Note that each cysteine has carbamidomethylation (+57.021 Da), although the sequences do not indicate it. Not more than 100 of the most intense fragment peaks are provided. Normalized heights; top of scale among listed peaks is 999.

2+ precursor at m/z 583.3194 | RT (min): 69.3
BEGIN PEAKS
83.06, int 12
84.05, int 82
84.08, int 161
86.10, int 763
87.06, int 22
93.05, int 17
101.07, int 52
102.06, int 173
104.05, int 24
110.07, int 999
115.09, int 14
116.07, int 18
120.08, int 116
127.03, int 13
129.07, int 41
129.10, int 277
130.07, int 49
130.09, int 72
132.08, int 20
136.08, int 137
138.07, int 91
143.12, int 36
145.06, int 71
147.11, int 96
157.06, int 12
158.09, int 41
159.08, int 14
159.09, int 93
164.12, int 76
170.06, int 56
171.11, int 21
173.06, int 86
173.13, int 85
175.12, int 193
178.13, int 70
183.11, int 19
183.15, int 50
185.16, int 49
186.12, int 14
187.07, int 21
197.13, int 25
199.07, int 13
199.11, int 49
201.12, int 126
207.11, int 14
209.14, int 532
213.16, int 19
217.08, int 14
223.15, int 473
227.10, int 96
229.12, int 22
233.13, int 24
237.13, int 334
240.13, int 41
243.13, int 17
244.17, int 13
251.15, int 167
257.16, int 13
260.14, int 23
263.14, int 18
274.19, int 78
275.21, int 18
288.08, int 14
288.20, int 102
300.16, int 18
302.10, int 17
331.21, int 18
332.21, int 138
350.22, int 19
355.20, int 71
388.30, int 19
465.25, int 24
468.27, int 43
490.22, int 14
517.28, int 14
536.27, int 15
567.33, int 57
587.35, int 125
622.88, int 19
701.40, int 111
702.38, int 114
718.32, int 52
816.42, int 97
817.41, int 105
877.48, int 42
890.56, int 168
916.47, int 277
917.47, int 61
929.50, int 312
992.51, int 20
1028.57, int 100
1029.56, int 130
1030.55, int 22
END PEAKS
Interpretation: HVIDLANEVR, secure, 99%
Error: -0.7 ppm; Explained intensity: 49%; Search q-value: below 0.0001; Taxon: Glycine max; Stretches of unproven order: L5-A6, N7-E8
Labelled peaks: 175.12 [y1], 274.19 [y2], 517.28 [y4], 701.40 [y6], 816.42 [y7], 929.50 [y8], 1028.57 [y9], 237.13 [b2], 350.22 [b3], 465.25 [b4], 158.09 [y1-NH3], 257.16 [y2-NH3], 332.21 [b3-H2O], 209.14 [a2], 185.16 [internal-VI-CO], 201.12 [internal-ID-CO], 213.16 [internal-VI], 229.12 [internal-ID], 300.16 [internal-DLA], 84.05 [immonium E-H2O], 86.10 [immonium L/I], 87.06 [immonium N], 102.06 [immonium E], 110.07 [immonium H]

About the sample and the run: Sample: Glycine max. Protease used: trypsin. The instrument in this experiment was Q Exactive HF.